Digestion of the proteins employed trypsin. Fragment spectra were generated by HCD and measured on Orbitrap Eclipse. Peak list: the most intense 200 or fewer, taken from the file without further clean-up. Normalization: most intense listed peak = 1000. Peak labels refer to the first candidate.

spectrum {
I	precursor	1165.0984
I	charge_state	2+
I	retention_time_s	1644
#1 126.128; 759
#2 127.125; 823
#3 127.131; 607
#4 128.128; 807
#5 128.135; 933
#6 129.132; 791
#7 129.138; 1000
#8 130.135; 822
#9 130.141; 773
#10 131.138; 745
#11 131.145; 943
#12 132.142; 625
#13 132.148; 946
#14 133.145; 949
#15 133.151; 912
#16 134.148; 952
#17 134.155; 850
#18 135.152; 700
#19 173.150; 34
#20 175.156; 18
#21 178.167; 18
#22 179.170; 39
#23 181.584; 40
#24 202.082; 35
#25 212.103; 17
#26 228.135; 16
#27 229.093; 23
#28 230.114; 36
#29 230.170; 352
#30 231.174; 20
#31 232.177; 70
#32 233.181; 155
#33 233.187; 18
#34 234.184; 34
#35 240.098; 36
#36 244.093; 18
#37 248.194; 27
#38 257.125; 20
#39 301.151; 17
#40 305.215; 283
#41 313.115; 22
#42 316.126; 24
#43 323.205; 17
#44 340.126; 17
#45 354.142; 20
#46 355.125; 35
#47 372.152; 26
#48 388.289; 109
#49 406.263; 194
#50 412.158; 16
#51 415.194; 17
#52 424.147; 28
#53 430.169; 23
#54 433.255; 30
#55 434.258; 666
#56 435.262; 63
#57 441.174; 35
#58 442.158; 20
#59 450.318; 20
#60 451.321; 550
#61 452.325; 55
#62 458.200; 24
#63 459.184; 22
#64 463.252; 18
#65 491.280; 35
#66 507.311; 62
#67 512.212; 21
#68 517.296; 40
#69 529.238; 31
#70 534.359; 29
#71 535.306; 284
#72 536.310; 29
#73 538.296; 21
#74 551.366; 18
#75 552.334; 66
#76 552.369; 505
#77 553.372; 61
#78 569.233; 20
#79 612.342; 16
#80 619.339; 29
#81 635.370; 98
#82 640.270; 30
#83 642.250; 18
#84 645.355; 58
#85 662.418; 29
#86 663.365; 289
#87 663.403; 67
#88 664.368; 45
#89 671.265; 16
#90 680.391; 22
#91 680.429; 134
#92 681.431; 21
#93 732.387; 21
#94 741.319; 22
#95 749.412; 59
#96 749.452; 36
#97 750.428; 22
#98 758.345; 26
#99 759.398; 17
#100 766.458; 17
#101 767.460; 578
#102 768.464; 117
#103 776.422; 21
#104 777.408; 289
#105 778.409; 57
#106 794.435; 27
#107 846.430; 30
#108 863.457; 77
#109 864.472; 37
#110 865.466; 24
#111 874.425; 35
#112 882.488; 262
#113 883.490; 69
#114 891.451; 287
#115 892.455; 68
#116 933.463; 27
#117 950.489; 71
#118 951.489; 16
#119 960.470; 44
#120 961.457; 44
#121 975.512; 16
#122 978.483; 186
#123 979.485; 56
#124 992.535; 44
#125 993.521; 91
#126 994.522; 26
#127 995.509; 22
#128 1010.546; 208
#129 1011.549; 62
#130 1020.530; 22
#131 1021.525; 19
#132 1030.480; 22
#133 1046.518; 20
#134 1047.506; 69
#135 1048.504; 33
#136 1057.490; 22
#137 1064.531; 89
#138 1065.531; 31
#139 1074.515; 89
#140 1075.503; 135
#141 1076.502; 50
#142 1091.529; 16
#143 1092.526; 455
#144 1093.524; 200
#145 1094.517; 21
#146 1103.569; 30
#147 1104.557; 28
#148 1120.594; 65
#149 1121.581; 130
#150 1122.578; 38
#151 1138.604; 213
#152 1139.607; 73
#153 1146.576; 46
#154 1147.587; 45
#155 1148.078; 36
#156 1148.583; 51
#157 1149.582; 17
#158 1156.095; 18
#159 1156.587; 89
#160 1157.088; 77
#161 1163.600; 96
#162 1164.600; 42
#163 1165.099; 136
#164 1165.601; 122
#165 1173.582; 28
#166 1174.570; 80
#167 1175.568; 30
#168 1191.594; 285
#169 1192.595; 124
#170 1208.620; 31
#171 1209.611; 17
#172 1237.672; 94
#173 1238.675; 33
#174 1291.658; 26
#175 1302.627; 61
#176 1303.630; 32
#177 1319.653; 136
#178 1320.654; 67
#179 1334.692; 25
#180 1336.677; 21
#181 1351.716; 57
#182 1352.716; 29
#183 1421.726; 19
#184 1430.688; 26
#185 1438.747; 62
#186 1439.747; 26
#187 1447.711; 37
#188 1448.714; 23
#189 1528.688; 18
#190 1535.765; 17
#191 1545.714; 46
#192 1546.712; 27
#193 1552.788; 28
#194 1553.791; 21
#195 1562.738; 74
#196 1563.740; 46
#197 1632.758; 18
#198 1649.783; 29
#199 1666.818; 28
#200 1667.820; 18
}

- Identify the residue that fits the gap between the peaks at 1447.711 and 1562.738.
  Observed 115.027, residue mass 115.027, matched to aspartate (D).

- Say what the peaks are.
  451.321 y1, 552.369 y2, 680.429 y3, 767.460 y4, 882.488 y5, 1010.546 y6, 1138.604 y7, 1237.672 y8, 619.339 y8(2+), 1351.716 y9, 1438.747 y10, 1552.788 y11, 434.258 b1, 535.306 b2, 663.365 b3, 777.408 b4, 891.451 b5, 978.483 b6, 1092.526 b7, 1191.594 b8, 1319.653 b9, 1447.711 b10, 1562.738 b11, 1649.783 b12, 534.359 y2-18, 662.418 y3-18, 663.403 y3-17, 749.452 y4-18, 750.428 y4-17, 864.472 y5-18, 992.535 y6-18, 993.521 y6-17, 1120.594 y7-18, 1121.581 y7-17, 1334.692 y9-17, 1421.726 y10-17, 1535.765 y11-17, 517.296 b2-18, 645.355 b3-18, 759.398 b4-18, 874.425 b5-17, 960.470 b6-18, 961.457 b6-17, 1074.515 b7-18, 1075.503 b7-17, 1173.582 b8-18, 1174.570 b8-17, 1302.627 b9-17, 1430.688 b10-17, 1545.714 b11-17, 1632.758 b12-17, 406.263 a1, 507.311 a2, 635.370 a3, 749.412 a4, 863.457 a5, 950.489 a6, 1064.531 a7, 1163.600 a8, 1291.658 a9, 1156.095 p-18(2+), 1156.587 p-17(2+), 1165.099 p(2+), 202.082 internal NS, 212.103 internal TQ-18, 228.135 internal VQ, 229.093 internal NN, 230.114 internal TQ, 244.093 internal QD, 257.125 internal QQ, 301.151 internal SNV, 316.126 internal NNS, 372.152 internal QQD, 415.194 internal NSNV, 430.169 internal NNSN, 458.200 internal TQNN, 459.184 internal QQDS, 305.215 cleaved tag, 126.128 reporter, 127.125 reporter, 127.131 reporter, 128.128 reporter, 128.135 reporter, 129.132 reporter, 129.138 reporter, 130.135 reporter, 130.141 reporter, 131.138 reporter, 131.145 reporter, 132.142 reporter, 132.148 reporter, 133.145 reporter, 133.151 reporter, 134.148 reporter, 134.155 reporter, 135.152 reporter, 435.262 b1 M+1, 452.325 y1 M+1, 536.310 b2 M+1, 553.372 y2 M+1, 664.368 b3 M+1, 681.431 y3 M+1, 768.464 y4 M+1, 778.409 b4 M+1, 883.490 y5 M+1, 892.455 b5 M+1, 951.489 a6 M+1, 979.485 b6 M+1, 994.522 y6-17 M+1, 1011.549 y6 M+1, 1065.531 a7 M+1, 1076.502 b7-17 M+1, 1093.524 b7 M+1, 1122.578 y7-17 M+1, 1139.607 y7 M+1, 1157.088 p-17(2+) M+1, 1164.600 a8 M+1, 1165.601 p(2+) M+1, 1175.568 b8-17 M+1, 1192.595 b8 M+1, 1238.675 y8 M+1, 1303.630 b9-17 M+1, 1320.654 b9 M+1, 1352.716 y9 M+1, 1439.747 y10 M+1, 1448.714 b10 M+1, 1546.712 b11-17 M+1, 1553.791 y11 M+1, 1563.740 b11 M+1

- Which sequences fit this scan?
  1. [TMTpro]-ETQNNSNVQQDSQTK[TMTpro] (0.99)

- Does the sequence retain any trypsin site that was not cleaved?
  Zero missed sites.

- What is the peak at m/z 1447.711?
  Ion b10 is the peak at m/z 1447.711: the first 10 residues (ETQNNSNVQQ), charge 1+.